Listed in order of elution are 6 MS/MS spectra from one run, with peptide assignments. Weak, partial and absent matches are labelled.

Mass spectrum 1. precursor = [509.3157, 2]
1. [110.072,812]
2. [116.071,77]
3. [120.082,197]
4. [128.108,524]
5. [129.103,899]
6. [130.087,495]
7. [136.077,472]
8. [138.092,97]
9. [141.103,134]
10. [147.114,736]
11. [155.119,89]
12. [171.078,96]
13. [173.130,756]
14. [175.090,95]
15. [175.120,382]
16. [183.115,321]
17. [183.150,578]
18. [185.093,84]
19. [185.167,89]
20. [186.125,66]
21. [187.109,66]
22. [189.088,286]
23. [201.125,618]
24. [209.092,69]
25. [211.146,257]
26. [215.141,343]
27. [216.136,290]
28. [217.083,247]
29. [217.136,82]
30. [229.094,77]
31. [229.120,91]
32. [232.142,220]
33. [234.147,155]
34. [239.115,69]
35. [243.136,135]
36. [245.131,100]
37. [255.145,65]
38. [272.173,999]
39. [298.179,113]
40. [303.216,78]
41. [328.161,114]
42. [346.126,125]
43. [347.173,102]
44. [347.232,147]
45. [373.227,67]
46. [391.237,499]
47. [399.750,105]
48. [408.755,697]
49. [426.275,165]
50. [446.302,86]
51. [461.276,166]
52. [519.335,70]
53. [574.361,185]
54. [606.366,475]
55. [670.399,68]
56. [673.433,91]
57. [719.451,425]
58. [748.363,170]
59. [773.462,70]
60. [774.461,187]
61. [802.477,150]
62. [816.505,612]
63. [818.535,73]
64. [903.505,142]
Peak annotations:
m/z 147.114: y1 +K
m/z 391.237: y3 +PF
m/z 519.335: y4 +K
m/z 606.366: y5 +S
m/z 719.451: y6 +L
m/z 816.505: y7 +P
m/z 408.755: y7^2+
m/z 201.125: b2 +VT
m/z 298.179: b3 +P
m/z 129.103: y1-H2O
m/z 130.087: y1-NH3
m/z 373.227: y3-H2O
m/z 399.750: y7-H2O^2+
m/z 183.115: b2-H2O
m/z 173.130: a2
m/z 426.275: int. PLSK
m/z 670.399: int. PLSKPF
m/z 120.082: imm. F
Peptide: VTPLSKPFK picked at isotope +1
Match probability: 0.99
PTMs: none
Bonds covered: 6 of 8
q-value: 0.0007

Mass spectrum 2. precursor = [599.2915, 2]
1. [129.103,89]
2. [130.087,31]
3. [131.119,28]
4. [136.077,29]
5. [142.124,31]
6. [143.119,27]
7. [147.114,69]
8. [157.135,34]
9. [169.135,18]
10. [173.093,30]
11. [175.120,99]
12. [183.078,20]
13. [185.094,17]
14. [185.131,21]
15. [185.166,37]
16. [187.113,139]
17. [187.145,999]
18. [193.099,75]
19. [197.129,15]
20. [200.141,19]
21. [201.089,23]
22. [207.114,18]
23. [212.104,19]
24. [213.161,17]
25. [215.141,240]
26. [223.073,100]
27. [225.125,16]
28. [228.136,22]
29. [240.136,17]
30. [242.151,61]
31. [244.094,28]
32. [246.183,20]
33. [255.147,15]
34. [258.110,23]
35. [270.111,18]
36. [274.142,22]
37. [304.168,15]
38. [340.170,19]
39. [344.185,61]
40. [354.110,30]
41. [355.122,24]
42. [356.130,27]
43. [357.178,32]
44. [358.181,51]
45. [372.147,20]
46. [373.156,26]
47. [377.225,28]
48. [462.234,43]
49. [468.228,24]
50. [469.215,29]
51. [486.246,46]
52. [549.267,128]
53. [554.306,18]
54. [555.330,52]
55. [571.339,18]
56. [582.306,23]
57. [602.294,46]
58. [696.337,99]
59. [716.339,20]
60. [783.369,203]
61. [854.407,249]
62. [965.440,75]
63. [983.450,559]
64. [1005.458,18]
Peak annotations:
m/z 175.120: y1 +R
m/z 304.168: y2 +E
m/z 462.234: y4 +SA
m/z 549.267: y5 +S
m/z 696.337: y6 +F
m/z 783.369: y7 +S
m/z 854.407: y8 +A
m/z 983.450: y9 +E
m/z 215.141: b2 +TI
m/z 344.185: b3 +E
m/z 965.440: y9-H2O
m/z 197.129: b2-H2O
m/z 1005.458: b10-H2O
m/z 187.145: a2
m/z 173.093: int. EA-CO
m/z 183.078: int. EA-H2O
m/z 201.089: int. EA
Peptide: TIEASFSSAER
Match probability: 0.99
PTMs: none
Error: +0.9 ppm
Bonds covered: 8 of 10
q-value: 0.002

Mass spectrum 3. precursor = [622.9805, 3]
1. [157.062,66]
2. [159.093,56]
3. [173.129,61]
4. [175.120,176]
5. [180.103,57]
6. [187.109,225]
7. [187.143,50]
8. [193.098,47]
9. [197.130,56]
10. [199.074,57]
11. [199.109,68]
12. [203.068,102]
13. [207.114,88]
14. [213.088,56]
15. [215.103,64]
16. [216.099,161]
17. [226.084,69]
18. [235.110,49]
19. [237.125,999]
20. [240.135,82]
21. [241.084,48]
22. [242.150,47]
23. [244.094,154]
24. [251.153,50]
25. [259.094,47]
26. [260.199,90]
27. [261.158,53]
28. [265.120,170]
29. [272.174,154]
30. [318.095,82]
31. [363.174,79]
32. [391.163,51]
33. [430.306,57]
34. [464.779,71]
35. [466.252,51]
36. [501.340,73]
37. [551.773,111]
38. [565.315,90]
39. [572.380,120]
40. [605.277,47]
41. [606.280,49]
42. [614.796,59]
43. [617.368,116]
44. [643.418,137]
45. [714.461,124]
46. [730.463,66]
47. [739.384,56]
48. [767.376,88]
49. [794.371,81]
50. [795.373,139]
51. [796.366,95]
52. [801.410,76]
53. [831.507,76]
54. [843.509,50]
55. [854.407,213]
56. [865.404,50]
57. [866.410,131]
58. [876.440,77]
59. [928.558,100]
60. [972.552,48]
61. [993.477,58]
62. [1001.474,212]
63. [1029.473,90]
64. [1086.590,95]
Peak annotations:
m/z 260.199: y2 +IK
m/z 187.143: y3^2+ +L
m/z 430.306: y4 +G
m/z 501.340: y5 +A
m/z 572.380: y6 +A
m/z 643.418: y7 +A
m/z 714.461: y8 +A
m/z 843.509: y9 +E
m/z 972.552: y10 +E
m/z 1086.590: y11 +N
m/z 801.410: y15^2+
m/z 265.120: b2 +TY
m/z 237.125: a2
m/z 242.150: int. AGL
Peptide: TYEEEKNEEAAAAGLIK picked at isotope +1
Match probability: 0.99
PTMs: none
Bonds covered: 11 of 16
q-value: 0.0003

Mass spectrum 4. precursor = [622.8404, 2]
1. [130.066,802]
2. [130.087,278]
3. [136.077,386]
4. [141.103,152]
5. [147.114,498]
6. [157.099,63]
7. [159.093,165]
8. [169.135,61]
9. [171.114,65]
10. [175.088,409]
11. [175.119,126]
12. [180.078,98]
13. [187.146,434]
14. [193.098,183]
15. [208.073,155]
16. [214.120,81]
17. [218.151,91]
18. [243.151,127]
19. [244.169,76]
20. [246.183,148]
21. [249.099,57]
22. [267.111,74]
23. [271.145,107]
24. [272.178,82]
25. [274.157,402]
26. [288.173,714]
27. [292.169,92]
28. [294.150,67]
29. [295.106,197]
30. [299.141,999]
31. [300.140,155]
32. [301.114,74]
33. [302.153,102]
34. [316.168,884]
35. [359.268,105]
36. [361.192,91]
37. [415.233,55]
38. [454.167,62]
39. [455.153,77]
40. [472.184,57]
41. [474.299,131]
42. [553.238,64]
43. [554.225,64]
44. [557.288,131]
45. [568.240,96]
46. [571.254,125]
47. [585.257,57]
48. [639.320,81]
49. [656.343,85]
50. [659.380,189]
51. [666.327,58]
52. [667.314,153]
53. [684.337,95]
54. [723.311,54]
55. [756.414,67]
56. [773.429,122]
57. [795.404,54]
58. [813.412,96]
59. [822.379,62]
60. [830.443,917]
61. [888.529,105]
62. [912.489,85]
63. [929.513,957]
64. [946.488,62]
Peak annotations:
m/z 147.114: y1 +K
m/z 246.183: y2 +V
m/z 359.268: y3 +I
m/z 474.299: y4 +D
m/z 659.380: y6 +GQ
m/z 773.429: y7 +N
m/z 830.443: y8 +G
m/z 929.513: y9 +V
m/z 316.168: b2 +LW(ox)
m/z 415.233: b3 +V
m/z 130.087: y1-NH3
m/z 813.412: y8-NH3
m/z 912.489: y9-NH3
m/z 557.288: y10-H2O^2+
m/z 288.173: a2
m/z 157.099: int. VG
m/z 274.157: int. W(ox)V-CO
m/z 301.114: int. GQD
m/z 302.153: int. W(ox)V
m/z 159.093: imm. W
Peptide: LW(ox)VGNGQDIVK
Match probability: 0.75
Could also be: none of these, probability 0.25

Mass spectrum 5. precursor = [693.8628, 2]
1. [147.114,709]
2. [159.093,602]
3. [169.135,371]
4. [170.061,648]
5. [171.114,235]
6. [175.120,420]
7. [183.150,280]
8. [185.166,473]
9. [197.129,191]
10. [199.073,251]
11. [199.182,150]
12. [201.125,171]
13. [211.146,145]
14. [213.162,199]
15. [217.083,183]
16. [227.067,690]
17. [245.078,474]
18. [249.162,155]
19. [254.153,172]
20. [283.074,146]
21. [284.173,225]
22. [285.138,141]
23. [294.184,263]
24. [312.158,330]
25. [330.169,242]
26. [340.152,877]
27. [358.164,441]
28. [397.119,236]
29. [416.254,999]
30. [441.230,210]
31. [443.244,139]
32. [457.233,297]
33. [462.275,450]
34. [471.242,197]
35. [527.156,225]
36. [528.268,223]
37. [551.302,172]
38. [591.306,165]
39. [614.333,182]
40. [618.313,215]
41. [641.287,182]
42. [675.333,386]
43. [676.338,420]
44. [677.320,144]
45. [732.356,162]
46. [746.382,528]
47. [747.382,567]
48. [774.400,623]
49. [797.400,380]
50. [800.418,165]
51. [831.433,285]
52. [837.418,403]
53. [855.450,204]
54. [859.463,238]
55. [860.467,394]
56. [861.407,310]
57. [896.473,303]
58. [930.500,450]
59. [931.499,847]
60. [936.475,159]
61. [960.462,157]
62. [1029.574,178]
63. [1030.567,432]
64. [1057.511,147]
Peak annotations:
m/z 147.114: y1 +K
m/z 416.254: y4 +PAT
m/z 330.169: y6^2+ +QD
m/z 746.382: y7 +S
m/z 859.463: y8 +I
m/z 930.500: y9 +A
m/z 1029.574: y10 +V
m/z 245.078: b2 +(ac)-DS
m/z 358.164: b3 +L
m/z 457.233: b4 +V
m/z 528.268: b5 +A
m/z 227.067: b2-H2O
m/z 340.152: b3-H2O
m/z 217.083: a2
Peptide: (ac)-DSLVAISQDPATK
Match probability: 0.85
Could also be: none of these, probability 0.15
PTMs: acetylation on the N-terminus
Error: +5.2 ppm
Bonds covered: 8 of 12
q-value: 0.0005

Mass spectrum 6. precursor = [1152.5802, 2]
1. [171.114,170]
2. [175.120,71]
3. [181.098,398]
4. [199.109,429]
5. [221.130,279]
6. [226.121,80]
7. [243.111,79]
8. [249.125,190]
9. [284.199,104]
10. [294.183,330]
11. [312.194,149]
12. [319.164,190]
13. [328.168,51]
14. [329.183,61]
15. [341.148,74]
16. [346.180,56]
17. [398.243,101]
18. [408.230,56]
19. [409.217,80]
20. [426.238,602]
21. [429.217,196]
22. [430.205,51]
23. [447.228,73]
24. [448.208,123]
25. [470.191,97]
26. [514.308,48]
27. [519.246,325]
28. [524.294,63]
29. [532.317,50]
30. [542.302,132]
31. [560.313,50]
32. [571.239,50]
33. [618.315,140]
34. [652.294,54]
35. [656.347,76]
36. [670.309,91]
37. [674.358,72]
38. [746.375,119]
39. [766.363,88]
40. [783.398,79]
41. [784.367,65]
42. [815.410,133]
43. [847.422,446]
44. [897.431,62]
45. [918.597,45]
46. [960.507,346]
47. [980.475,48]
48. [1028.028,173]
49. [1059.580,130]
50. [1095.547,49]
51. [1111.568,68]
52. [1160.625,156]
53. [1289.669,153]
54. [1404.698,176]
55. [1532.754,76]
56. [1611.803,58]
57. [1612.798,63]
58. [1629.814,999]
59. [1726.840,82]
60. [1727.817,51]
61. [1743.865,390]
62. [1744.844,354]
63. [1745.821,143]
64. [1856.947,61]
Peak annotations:
m/z 319.164: y3 +GDK
m/z 448.208: y4 +E
m/z 519.246: y5 +A
m/z 618.315: y6 +V
m/z 746.375: y7 +Q
m/z 847.422: y8 +T
m/z 960.507: y9 +I
m/z 1059.580: y10 +V
m/z 1160.625: y11 +T
m/z 1289.669: y12 +E
m/z 1404.698: y13 +D
m/z 1532.754: y14 +Q
m/z 1629.814: y15 +P
m/z 815.410: y15^2+
m/z 1743.865: y16 +N
m/z 1856.947: y17 +I
m/z 1028.028: y19^2+ +PT
m/z 249.125: b2 +TF
m/z 346.180: b3 +P
m/z 447.228: b4 +T
m/z 560.313: b5 +I
m/z 674.358: b6 +N
m/z 1611.803: y15-H2O
m/z 1612.798: y15-NH3
m/z 1726.840: y16-NH3
m/z 328.168: b3-H2O
m/z 429.217: b4-H2O
m/z 542.302: b5-H2O
m/z 656.347: b6-H2O
m/z 221.130: a2
m/z 532.317: a5
m/z 171.114: int. VA
m/z 181.098: int. PT-H2O
m/z 199.109: int. PT
m/z 226.121: int. PQ
m/z 294.183: int. PTI-H2O
m/z 312.194: int. PTI
m/z 329.183: int. TIN
m/z 341.148: int. PQD
m/z 426.238: int. PTIN
m/z 470.191: int. PQDE
m/z 571.239: int. PQDET
m/z 670.309: int. PQDETV
Peptide: TFPTINPQDETVITQVAEGDK picked at isotope +1
Match probability: 0.99
PTMs: none
Bonds covered: 17 of 20
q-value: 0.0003

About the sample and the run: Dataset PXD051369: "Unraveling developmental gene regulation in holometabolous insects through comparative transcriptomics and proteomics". Sample origin: Bombyx mori. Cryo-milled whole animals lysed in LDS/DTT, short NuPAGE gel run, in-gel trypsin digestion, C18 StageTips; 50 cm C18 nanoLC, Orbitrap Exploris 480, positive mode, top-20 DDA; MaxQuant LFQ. The sample: material: whole animal; time: egg, freshly laid (white); stage: egg. Proteolytic enzyme: trypsin. Instrument = Orbitrap Exploris 480; fragmentation = HCD.